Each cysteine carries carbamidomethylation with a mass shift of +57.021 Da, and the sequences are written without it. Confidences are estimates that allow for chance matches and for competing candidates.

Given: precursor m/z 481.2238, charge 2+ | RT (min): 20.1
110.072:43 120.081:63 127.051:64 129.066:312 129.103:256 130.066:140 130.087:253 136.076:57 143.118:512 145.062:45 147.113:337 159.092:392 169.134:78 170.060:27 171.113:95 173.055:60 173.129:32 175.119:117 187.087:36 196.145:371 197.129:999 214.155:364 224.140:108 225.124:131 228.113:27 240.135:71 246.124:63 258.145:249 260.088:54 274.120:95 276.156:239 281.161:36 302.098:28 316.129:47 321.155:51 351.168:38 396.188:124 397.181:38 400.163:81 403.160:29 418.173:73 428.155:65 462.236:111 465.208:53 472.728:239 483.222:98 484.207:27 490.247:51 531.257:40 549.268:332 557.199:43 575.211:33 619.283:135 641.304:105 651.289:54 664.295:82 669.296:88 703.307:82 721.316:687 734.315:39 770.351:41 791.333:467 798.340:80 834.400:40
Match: AVGDEWER (75%) or another sequence or form (25%)
Precursor neutral mass: 960.433 Da
Labelled peaks:
110.072 43 ?
120.081 63 ?
127.051 64 ?
129.066 312 ?
129.103 256 ?
130.066 140 ?
130.087 253 ?
136.076 57 ?
143.118 512 a2
145.062 45 ?
147.113 337 ?
159.092 392 imm. W
169.134 78 ?
170.060 27 ?
171.113 95 b2
173.055 60 ?
173.129 32 ?
175.119 117 y1
187.087 36 ?
196.145 371 ?
197.129 999 ?
214.155 364 ?
224.140 108 ?
225.124 131 ?
228.113 27 ?
240.135 71 ?
246.124 63 ?
258.145 249 ?
260.088 54 ?
274.120 95 ?
276.156 239 ?
281.161 36 ?
302.098 28 ?
316.129 47 ?
321.155 51 ?
351.168 38 ?
396.188 124 ?
397.181 38 ?
400.163 81 ?
403.160 29 ?
418.173 73 ?
428.155 65 ?
462.236 111 ?
465.208 53 ?
472.728 239 ?
483.222 98 ?
484.207 27 ?
490.247 51 y3
531.257 40 ?
549.268 332 ?
557.199 43 ?
575.211 33 ?
619.283 135 y4
641.304 105 ?
651.289 54 ?
664.295 82 ?
669.296 88 ?
703.307 82 ?
721.316 687 ?
734.315 39 y5
770.351 41 ?
791.333 467 y6
798.340 80 ?
834.400 40 ?

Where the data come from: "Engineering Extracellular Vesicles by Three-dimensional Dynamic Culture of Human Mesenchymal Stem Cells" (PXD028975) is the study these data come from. The sample was taken from Homo sapiens. Conditions of this sample: strain: primary bone marrow mesenchymal stem cells; material: extracellular vesicles from conditioned medium; treatment: 3D dynamic aggregate culture; medium: alpha-MEM with 10% EV-depleted fetal bovine serum; extract: PEG precipitation, S-trap digest, high pH reversed-phase fractionation. Proteins were digested with trypsin. These spectra were measured on Q Exactive HF.